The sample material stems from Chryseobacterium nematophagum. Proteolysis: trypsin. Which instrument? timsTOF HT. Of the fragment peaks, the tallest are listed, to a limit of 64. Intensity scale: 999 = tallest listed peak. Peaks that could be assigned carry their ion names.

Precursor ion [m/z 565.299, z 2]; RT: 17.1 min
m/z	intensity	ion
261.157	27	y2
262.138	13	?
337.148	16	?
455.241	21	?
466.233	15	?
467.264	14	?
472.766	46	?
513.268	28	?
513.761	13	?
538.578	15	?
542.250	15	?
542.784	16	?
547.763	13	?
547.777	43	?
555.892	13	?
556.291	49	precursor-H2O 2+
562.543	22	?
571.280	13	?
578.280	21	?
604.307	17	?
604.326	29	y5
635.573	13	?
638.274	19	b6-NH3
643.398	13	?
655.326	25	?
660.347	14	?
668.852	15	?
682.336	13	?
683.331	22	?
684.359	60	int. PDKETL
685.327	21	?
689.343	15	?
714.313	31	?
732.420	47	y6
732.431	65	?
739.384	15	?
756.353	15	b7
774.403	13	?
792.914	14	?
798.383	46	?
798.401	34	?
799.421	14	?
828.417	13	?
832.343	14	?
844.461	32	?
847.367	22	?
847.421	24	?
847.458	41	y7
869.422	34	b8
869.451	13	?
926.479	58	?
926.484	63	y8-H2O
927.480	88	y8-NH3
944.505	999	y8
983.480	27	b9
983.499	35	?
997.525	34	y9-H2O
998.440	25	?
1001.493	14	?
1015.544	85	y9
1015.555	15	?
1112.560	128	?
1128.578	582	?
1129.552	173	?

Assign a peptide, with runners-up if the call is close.
1. NAPDKETLNK	high

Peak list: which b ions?
b7, b8 and b9.

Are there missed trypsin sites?
1 missed: after K5.

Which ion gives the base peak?
m/z 944.505 represents y8, namely the last 8 residues (PDKETLNK), charge 1+.